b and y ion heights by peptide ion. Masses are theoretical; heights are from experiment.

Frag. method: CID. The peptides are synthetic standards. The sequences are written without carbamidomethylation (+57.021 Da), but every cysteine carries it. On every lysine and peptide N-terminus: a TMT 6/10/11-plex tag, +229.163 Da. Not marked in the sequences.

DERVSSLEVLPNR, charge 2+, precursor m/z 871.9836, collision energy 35
345.197 30 b1
386.215 20 y3
474.240 10 b2
499.299 20 y4
573.304 20 b8++
598.367 90 y5
622.838 20 b9++
630.341 10 b3
635.367 110 y11++
679.380 20 b10++
699.889 999 y12++
727.410 10 y6
784.928 20 b12++
840.494 240 y7
927.526 10 y8
1014.558 30 y9
1113.626 40 y10
1145.600 50 b8
1244.668 20 b9
1269.727 10 y11
1357.752 40 b10
1398.770 20 y12
1568.848 20 b12

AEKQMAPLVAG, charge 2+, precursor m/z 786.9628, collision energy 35
301.207 10 b1
430.250 20 b2
456.282 40 y5
523.807 100 b5++
527.319 10 y6
559.326 250 b6++
607.852 70 b7++
664.394 749 b8++
713.928 999 b9++
749.447 549 b10++
915.566 20 b4
1046.607 50 b5
1117.644 200 b6
1143.676 10 y9

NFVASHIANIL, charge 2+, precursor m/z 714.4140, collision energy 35
443.243 170 b6++
491.282 10 b2
499.785 170 b7++
535.303 180 b8++
590.350 20 b3
592.325 480 b9++
648.867 999 b10++
661.387 40 b4
680.409 10 y6
748.419 60 b5
885.478 60 b6
998.562 50 b7
1069.599 20 b8

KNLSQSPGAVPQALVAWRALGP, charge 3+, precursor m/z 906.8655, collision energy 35
407.781 10 b3++
451.297 20 b4++
513.314 30 y5
515.326 70 b5++
558.843 120 b6++
587.428 20 b1
635.880 100 b8++
639.870 100 y12++
671.398 679 b9++
689.404 20 y13++
699.394 110 y6
701.471 30 b2
720.932 999 b10++
724.922 20 y14++
769.459 20 b11++
770.431 190 y7
801.959 50 y16++
814.555 50 b3
833.488 100 b12++
845.475 20 y17++
869.007 380 b13++
869.499 220 y8
925.549 70 b14++
975.083 50 b15++
982.583 90 y9
1010.601 70 b16++
1029.646 50 b5
1053.620 100 y10
1066.584 10 y21++
1103.641 20 b17++
1116.678 120 b6
1181.679 60 y11
1217.210 20 b19++
1273.752 40 b20++
1278.732 689 y12
1302.263 30 b21++
1341.789 50 b9
1377.800 40 y13
1440.858 220 b10
1602.911 40 y16

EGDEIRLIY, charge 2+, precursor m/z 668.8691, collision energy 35
295.165 20 y2
359.213 90 b1
416.234 30 b2
465.248 629 b6++
521.790 370 b7++
531.261 999 b3
564.350 480 y4
578.332 799 b8++
677.434 709 y5
773.388 110 b5
806.477 689 y6
921.504 20 y7
929.489 10 b6
978.525 180 y8

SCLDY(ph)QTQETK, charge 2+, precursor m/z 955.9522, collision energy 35
317.202 20 b1
376.276 240 y1
477.323 370 y2
590.317 110 b3
606.366 180 y3
661.297 30 y8++
705.344 999 b4
734.425 140 y4
797.855 40 y10++
835.472 140 y5
948.374 130 b5
963.531 30 y6
1076.432 90 b6
1177.480 60 b7
1206.561 539 y7
1305.538 110 b8
1321.587 150 y8
1434.672 330 y9
1535.629 80 b10
1594.702 30 y10